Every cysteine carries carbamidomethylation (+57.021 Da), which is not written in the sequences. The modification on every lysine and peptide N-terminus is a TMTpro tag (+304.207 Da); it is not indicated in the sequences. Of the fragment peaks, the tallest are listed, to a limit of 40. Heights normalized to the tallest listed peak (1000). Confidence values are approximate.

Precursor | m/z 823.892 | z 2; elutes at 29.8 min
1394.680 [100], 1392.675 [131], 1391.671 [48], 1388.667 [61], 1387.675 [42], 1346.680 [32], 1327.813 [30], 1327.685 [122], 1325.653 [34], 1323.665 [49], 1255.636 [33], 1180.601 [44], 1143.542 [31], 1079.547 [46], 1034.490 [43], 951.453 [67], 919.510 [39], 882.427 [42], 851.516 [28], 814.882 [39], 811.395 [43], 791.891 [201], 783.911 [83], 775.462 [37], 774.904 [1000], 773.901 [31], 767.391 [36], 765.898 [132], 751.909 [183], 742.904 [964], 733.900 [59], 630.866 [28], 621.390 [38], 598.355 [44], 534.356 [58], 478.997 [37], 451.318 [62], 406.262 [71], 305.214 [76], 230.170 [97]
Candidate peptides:
  TCGSTAS[Phospho]M[Oxidation]K [99%]
Intensity explained: 40%
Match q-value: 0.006
Protein: Rho GTPase-activating protein 32 (ARHGAP32, A7KAX9)
Position in protein: 92-100
Order taken from the database: C2-T5
Assignments:
1394.680 [100] unassigned, 1392.675 [131] unassigned, 1391.671 [48] unassigned, 1388.667 [61] unassigned, 1387.675 [42] unassigned, 1346.680 [32] unassigned, 1327.813 [30] unassigned, 1327.685 [122] unassigned, 1325.653 [34] unassigned, 1323.665 [49] unassigned, 1255.636 [33] unassigned, 1180.601 [44] unassigned, 1143.542 [31] y8-H3PO4, 1079.547 [46] unassigned, 1034.490 [43] unassigned, 951.453 [67] b7-H3PO4, 919.510 [39] unassigned, 882.427 [42] b6, 851.516 [28] unassigned, 814.882 [39] precursor-H2O²⁺, 811.395 [43] b5, 791.891 [201] precursor-CH4SO²⁺, 783.911 [83] unassigned, 775.462 [37] unassigned, 774.904 [1000] precursor-H3PO4²⁺, 773.901 [31] unassigned, 767.391 [36] unassigned, 765.898 [132] unassigned, 751.909 [183] unassigned, 742.904 [964] unassigned, 733.900 [59] unassigned, 630.866 [28] unassigned, 621.390 [38] unassigned, 598.355 [44] y2, 534.356 [58] y2-CH4SO, 478.997 [37] unassigned, 451.318 [62] y1, 406.262 [71] b1, 305.214 [76] intact tag, 230.170 [97] unassigned

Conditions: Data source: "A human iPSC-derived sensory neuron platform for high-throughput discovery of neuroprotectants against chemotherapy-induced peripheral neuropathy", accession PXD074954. Sample organism: Homo sapiens. Conditions of this sample: run type: fraction series; extract: Fe-NTA phosphopeptide enrichment; fraction: 20. Protease: trypsin. Tandem mass spectra were obtained on Orbitrap Ascend by means of HCD fragmentation.